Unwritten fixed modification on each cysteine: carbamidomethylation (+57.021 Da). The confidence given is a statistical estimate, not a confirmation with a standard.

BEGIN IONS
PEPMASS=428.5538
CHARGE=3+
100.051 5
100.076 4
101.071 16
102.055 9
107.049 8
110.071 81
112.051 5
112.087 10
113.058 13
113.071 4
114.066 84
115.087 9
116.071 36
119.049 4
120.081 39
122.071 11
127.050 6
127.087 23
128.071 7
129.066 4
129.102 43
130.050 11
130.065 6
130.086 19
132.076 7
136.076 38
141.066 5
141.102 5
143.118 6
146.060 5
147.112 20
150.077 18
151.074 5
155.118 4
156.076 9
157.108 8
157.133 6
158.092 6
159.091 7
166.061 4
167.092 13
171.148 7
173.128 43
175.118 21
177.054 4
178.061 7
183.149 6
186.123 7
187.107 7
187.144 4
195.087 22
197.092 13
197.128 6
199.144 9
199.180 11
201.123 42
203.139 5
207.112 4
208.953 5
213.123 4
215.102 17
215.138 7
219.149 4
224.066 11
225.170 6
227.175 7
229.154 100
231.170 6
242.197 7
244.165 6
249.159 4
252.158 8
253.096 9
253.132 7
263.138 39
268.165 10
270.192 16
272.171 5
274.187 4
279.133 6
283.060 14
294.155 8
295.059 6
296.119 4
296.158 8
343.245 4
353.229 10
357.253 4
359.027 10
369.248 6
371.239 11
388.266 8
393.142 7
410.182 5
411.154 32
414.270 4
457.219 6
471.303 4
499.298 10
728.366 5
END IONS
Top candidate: RLTQNDVGHPF 0.55
Peak assignments: 101.07 (Imm-Q), 110.07 (Imm-H), 112.09 (Imm-R-17), 120.08 (Imm-F), 127.09 (b_2-17^2+), 186.12 (b_3^2+), 242.20 (a_2), 263.14 (y_2), 270.19 (b_2), 343.25 (a_3), 353.23 (b_3-18), 371.24 (b_3), 457.22 (y_4), 471.30 (a_4), 499.30 (b_4), 728.37 (b_6)

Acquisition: The biological source of the sample is Rattus norvegicus. The sample: method: nanoLC-MS/MS, data-dependent acquisition, label-free. Protease used: trypsin.